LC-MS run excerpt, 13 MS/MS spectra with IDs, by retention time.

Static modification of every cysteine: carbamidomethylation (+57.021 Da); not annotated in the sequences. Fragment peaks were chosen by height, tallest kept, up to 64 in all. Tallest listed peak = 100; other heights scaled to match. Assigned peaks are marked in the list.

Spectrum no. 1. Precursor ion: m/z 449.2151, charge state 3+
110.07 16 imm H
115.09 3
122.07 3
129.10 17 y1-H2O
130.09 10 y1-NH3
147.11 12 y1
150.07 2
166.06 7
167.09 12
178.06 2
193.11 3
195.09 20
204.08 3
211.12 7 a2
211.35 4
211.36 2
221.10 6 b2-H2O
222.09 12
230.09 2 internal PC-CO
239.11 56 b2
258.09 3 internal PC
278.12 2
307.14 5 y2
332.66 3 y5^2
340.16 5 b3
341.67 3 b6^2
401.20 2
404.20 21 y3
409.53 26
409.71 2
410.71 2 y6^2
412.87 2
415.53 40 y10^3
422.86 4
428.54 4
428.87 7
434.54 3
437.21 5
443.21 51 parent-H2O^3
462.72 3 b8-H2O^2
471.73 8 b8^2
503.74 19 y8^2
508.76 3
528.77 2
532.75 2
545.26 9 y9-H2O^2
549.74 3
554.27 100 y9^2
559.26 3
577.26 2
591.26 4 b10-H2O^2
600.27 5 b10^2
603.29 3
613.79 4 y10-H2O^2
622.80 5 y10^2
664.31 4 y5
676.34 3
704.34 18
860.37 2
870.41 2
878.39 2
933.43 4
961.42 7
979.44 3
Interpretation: THTGERPYPCK, firm, 99%
Calculated monoisotopic mass: 1344.6245 Da
Precursor error: -0.7 ppm
Bonds covered: 8 of 10

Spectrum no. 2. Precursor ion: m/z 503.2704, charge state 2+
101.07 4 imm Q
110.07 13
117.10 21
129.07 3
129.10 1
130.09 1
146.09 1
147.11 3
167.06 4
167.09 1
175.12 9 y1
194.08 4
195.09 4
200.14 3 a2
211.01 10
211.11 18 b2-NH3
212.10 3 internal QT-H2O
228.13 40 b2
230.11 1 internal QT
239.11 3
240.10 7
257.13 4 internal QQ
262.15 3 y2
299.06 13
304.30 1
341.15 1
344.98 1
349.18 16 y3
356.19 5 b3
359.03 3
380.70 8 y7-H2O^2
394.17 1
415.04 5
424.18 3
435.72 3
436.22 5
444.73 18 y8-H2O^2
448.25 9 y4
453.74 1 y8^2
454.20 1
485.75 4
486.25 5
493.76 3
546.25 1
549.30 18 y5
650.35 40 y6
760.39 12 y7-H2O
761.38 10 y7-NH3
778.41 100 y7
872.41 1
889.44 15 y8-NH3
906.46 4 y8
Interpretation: VQQTTVSSR, firm, 99%
Calculated monoisotopic mass: 1004.5251 Da
Precursor error: +1.2 ppm
Bonds covered: 8 of 8

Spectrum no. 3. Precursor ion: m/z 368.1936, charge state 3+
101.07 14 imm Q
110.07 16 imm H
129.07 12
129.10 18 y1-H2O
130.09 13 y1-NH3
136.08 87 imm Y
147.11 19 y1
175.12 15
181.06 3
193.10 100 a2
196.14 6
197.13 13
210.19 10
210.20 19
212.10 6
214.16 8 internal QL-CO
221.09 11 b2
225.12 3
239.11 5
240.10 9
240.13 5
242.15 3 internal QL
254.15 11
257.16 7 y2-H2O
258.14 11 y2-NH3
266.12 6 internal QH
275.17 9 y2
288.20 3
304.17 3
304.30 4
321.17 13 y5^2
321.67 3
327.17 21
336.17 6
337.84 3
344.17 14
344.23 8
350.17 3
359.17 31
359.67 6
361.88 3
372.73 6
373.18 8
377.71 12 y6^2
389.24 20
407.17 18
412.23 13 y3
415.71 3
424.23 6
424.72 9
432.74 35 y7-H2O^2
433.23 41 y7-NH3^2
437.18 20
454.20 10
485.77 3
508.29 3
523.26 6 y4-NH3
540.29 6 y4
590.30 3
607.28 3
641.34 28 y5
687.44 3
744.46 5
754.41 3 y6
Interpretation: GYQLTQHQK, firm, 99%
Calculated monoisotopic mass: 1101.5567 Da
Precursor error: +2.0 ppm
Bonds covered: 7 of 8

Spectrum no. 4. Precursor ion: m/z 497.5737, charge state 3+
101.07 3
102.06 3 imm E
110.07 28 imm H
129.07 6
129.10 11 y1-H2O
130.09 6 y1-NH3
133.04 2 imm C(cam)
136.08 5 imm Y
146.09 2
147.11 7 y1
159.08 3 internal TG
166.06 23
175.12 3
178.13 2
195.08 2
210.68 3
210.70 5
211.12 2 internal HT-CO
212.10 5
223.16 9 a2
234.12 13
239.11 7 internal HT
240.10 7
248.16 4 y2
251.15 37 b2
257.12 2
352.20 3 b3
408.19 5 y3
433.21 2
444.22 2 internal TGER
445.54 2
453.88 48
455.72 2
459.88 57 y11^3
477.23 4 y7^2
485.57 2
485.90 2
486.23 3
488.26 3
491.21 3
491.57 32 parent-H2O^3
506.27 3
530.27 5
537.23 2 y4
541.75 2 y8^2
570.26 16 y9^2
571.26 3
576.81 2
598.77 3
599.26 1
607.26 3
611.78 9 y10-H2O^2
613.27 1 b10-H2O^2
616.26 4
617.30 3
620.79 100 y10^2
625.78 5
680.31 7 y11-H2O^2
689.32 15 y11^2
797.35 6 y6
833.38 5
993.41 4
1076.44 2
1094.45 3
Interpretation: IHTGERPYECTK, firm, 99%
Calculated monoisotopic mass: 1489.6984 Da
Precursor error: +0.6 ppm
Bonds covered: 10 of 11

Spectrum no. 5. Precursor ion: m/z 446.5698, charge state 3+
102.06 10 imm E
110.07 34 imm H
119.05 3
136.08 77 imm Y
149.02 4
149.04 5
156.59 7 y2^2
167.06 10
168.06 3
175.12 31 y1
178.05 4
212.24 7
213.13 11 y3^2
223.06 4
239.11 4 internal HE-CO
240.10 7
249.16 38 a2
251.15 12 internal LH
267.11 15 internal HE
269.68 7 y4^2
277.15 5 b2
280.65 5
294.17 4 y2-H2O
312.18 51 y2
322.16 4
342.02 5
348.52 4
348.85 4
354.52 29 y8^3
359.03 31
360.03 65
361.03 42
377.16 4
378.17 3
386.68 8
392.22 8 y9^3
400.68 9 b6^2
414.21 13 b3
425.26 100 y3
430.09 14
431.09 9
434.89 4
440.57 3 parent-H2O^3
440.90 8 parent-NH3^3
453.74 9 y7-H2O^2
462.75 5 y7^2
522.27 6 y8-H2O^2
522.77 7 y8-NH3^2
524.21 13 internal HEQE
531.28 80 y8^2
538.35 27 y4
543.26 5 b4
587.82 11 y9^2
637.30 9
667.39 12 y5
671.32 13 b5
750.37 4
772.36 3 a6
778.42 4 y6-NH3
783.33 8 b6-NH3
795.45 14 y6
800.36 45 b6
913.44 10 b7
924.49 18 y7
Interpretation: YLHEQEILHR, firm, 99%
Calculated monoisotopic mass: 1336.6888 Da
Precursor error: -0.9 ppm
Bonds covered: 9 of 9

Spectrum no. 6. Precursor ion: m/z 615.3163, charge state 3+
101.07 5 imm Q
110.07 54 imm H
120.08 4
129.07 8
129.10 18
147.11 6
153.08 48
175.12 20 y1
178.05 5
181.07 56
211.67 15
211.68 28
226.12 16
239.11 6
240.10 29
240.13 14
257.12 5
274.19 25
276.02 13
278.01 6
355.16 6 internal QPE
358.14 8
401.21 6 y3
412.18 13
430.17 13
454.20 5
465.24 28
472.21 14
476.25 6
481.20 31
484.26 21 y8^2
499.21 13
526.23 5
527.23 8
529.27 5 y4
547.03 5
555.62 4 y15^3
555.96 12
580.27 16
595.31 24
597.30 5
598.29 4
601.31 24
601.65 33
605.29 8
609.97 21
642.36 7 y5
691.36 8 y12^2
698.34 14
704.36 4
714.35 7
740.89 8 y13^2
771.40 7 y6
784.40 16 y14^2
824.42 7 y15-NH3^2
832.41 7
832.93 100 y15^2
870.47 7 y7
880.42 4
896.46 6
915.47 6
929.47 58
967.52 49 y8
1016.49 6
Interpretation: [Acetyl]-HPSVGDNKPVELQPER, firm, 99%
Calculated monoisotopic mass: 1842.9224 Da
Precursor error: +2.5 ppm
Bonds covered: 11 of 15

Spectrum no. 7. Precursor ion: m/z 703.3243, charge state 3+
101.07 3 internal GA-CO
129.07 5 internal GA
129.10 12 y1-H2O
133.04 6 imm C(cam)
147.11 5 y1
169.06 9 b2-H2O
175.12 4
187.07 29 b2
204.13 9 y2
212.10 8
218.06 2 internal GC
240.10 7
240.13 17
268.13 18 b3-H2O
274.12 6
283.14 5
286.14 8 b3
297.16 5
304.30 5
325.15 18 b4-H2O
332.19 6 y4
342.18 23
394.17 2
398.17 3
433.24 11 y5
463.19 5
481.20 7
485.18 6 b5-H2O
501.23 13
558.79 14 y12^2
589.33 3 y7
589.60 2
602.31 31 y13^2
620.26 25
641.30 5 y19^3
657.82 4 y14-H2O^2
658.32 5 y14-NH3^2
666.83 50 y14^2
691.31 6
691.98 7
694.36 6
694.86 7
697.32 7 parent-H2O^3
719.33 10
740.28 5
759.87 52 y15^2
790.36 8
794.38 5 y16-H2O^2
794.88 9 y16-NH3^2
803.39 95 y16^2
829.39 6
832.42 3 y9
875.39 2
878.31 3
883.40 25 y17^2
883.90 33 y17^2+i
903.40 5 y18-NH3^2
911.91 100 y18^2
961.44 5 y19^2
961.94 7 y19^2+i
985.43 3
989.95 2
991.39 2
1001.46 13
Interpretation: EGVGCSWESGRAENGVTGAGK, firm, 99%
Calculated monoisotopic mass: 2106.9389 Da
Precursor error: +5.8 ppm
Bonds covered: 14 of 20
Probable second peptide in the scan: LCQCSDNIDPNAVGNCNR, 3+, precursor 702.96. Ions: 175.12 is y1, 274.12 is b2, 620.26 is y5, 719.33 is y6, 790.36 is y7, 878.31 is b7, 991.39 is b8, 1001.46 is y9

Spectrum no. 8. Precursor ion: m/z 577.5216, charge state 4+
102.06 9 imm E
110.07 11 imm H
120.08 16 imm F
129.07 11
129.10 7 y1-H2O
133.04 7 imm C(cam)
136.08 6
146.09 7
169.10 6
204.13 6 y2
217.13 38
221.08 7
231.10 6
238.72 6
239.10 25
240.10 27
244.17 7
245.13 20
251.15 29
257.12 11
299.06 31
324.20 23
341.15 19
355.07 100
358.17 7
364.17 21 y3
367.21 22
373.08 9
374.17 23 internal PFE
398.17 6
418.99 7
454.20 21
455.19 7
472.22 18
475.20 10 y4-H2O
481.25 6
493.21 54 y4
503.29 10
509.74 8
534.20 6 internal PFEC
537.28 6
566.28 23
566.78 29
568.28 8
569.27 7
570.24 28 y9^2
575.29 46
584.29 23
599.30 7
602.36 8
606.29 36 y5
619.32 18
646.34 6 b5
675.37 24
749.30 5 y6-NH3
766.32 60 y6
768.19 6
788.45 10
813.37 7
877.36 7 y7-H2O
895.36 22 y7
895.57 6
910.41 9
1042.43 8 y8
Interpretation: [Gln->pyro-Glu]-QHQRIHAGEKPFECLECGK, firm, 99%
Calculated monoisotopic mass: 2306.0685 Da
Precursor error: -4.8 ppm
Bonds covered: 9 of 18

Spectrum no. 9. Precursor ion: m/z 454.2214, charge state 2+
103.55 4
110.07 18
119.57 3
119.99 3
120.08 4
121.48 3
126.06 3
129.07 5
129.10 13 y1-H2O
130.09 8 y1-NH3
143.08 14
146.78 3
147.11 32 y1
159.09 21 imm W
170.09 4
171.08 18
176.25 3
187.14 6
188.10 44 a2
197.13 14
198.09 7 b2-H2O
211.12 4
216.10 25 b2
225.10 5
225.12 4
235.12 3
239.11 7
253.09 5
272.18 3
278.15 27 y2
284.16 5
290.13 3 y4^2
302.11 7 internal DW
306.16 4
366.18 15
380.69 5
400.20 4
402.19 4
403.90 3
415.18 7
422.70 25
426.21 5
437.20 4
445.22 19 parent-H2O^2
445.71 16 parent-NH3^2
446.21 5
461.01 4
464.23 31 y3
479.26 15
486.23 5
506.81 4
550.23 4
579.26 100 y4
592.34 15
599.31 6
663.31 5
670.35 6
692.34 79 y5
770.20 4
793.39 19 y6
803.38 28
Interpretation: NTIDWMK, firm, 99%
Calculated monoisotopic mass: 906.4269 Da
Precursor error: +1.4 ppm
Bonds covered: 6 of 6

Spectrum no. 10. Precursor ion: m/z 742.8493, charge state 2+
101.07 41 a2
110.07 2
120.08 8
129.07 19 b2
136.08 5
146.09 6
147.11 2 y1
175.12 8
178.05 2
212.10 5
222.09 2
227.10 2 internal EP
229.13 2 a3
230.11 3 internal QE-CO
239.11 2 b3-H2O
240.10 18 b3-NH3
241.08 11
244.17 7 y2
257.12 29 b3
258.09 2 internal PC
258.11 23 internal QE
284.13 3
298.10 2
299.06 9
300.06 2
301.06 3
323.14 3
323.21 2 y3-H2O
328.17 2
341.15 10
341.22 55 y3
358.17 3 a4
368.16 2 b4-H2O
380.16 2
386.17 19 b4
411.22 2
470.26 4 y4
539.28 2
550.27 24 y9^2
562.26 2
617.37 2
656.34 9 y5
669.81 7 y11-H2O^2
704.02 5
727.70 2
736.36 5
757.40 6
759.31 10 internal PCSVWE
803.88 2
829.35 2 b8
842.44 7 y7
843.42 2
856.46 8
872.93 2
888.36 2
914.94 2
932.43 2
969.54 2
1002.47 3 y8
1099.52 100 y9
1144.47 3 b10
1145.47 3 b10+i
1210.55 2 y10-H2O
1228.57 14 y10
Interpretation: GAQEPCSVWEPPK, firm, 99%
Calculated monoisotopic mass: 1483.6766 Da
Precursor error: +5.0 ppm
Bonds covered: 10 of 12

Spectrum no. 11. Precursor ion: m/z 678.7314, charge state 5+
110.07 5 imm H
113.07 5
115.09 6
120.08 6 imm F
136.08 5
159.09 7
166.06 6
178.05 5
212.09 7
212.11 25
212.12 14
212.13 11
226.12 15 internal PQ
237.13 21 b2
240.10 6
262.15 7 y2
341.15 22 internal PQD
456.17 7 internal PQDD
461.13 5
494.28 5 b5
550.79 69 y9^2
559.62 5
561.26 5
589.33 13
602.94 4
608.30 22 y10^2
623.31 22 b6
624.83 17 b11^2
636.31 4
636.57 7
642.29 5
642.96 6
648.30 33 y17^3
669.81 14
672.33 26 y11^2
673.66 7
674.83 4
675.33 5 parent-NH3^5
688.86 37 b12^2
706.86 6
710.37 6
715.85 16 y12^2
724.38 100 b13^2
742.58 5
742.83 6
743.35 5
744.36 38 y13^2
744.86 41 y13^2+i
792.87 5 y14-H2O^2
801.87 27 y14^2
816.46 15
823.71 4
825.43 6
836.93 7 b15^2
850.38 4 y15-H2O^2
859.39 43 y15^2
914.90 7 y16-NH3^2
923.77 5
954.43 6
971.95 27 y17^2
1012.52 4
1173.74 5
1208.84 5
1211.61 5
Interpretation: VHGSLEPFRPQQAPQDDGSQDPEVLDRESR, good, 90%
Calculated monoisotopic mass: 3388.6032 Da
Precursor error: +5.1 ppm
Bonds covered: 14 of 29

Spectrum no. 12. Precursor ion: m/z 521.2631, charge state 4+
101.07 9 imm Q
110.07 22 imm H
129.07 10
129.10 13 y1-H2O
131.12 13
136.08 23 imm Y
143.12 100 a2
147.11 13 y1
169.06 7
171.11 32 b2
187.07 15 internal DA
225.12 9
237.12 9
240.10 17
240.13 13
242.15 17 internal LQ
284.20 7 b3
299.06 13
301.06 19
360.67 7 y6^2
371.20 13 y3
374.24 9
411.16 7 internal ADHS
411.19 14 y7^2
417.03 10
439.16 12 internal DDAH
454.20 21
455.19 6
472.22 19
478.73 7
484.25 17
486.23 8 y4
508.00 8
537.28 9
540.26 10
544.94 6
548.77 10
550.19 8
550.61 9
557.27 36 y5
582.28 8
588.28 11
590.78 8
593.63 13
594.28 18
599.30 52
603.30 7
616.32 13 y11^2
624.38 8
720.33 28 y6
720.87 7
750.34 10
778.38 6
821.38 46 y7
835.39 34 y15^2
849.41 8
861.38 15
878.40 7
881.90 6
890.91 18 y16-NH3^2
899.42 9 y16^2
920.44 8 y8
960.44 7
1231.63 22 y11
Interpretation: GLLQDDAHPTLVTYADHSK picked at isotope +1, good, 90%
Calculated monoisotopic mass: 2080.0225 Da
Bonds covered: 11 of 18

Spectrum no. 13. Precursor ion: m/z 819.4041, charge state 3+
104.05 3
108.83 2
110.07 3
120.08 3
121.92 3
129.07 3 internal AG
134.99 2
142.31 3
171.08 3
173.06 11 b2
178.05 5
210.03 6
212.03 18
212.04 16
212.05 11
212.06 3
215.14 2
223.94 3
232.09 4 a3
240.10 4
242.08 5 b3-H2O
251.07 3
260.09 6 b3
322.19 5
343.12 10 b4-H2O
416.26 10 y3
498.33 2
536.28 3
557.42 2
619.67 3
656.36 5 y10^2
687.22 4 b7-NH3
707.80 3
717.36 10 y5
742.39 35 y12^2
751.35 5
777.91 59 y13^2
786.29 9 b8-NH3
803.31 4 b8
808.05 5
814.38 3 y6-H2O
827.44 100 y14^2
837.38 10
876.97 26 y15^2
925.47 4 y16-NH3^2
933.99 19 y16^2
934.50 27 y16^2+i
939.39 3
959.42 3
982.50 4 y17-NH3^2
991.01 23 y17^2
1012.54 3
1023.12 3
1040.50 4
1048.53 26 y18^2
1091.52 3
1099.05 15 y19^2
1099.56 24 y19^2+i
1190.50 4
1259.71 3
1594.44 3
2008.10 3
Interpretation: DGSTDNNVVAGDRPLIDWDQIR, firm, 99%
Calculated monoisotopic mass: 2455.1728 Da
Precursor error: +7.2 ppm
Bonds covered: 12 of 21

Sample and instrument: Source organism: Homo sapiens. Deep site-specific mapping of SUMO2/3 acceptor lysines in human U2OS cells using a lysine-deficient (K0) SUMO enrichment strategy, with analysis of co-modification by phosphorylation and other PTMs. Replicate preparations in several series were analysed both unfractionated and as peptide fractions. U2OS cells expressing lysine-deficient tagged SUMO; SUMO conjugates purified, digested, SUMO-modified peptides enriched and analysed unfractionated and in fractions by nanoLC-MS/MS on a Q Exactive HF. Sample conditions: strain: U2OS; material: cells; method: Q Exactive HF; fraction: F2. The sample was digested using trypsin. The experiment used HCD for fragmentation.